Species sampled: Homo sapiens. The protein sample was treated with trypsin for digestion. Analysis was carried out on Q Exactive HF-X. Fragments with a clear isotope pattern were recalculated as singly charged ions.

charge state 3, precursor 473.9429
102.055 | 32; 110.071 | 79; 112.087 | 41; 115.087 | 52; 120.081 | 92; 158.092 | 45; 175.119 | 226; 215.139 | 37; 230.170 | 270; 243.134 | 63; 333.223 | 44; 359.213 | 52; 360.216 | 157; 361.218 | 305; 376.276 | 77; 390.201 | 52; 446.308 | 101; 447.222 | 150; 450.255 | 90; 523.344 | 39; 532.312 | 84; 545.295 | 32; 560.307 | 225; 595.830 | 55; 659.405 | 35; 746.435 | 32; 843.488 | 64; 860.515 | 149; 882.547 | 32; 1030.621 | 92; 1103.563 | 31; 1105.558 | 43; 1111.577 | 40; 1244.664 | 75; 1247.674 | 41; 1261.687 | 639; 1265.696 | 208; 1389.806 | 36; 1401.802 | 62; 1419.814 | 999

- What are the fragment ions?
  m/z 175.119: y_1
m/z 860.515: y_6
m/z 1030.621: y_8
m/z 390.201: b_1
m/z 447.222: b_2
m/z 560.307: b_3
m/z 158.092: y_1-NH3
m/z 659.405: y_4-NH3
m/z 746.435: y_5-NH3
m/z 843.488: y_6-NH3
m/z 532.312: a_3
m/z 1419.814: precursor
m/z 112.087: imm. R-NH3
m/z 230.170: tag ion

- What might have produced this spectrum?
  [TMT6plex]-C[Carbamidomethyl]GLPSSGK[TMT6plex]R, probability 99%